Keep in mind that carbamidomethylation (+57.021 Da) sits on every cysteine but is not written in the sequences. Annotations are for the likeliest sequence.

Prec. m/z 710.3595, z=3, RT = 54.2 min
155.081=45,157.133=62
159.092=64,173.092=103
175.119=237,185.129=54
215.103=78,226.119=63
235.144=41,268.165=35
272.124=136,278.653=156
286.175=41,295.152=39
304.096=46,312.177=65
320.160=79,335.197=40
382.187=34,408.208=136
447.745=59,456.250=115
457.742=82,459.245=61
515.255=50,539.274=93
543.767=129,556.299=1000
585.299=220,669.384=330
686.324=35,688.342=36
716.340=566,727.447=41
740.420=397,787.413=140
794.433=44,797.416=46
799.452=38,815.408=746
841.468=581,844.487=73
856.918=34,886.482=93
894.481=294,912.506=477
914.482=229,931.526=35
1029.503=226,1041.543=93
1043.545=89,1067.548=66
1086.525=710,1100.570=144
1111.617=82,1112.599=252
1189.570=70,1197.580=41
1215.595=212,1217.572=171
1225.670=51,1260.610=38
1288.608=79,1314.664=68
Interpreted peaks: int. AT-H2O (155.081); int. AL-CO (157.133); int. AT (173.092); y1 (175.119); int. AL (185.129); int. VD (215.103); int. TAL-H2O (268.165); int. VDG (272.124); y4 2+ (278.653); int. TAL (286.175); y2-NH3 (295.152); int. DGM (304.096); y2 (312.177); y5 2+ (335.197); int. PFH (382.187); b7 2+ (408.208); b8 2+ (457.742); y3 (459.245); b9 2+ (515.255); y4-NH3 (539.274); b10 2+ (543.767); y4 (556.299); b5 (585.299); y5 (669.384); b13-H2O 2+ (686.324); a6 (688.342); b6 (716.340); y6 (740.420); a7 (787.413); b7 (815.408); y7 (841.468); a8 (886.482); y8 (912.506); b8 (914.482); b9 (1029.503); y9 (1043.545); b10 (1086.525); y10 (1100.570); a11 (1189.570); y11-H2O (1197.580); y11 (1215.595); b11 (1217.572); a12 (1260.610); b12 (1288.608); y12 (1314.664)
Proposed sequence: RALDEMVVDGMATALPFHR
Conf.: 0.99
Could also be: none
Elemental formula: C92H149N27O27S2 | Monoisotopic mass: 2128.0558 Da | Error: +0.4 ppm | Neutral mass: 2128.057 Da | Order not shown by the fragments: R1-E5
Probably mixed in: VGYVDGEWIAFPTHAELAR, charge 3, m/z 711.03; its peaks: b3 (320.160); y8 (894.481); y9 (1041.543); y11 (1225.670)

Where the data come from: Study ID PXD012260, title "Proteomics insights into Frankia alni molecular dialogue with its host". The sample is from Frankia alni ACN14a. Sample conditions: strain: ACN14a. Protease for the digest: trypsin. The mass spectrometer was Q Exactive.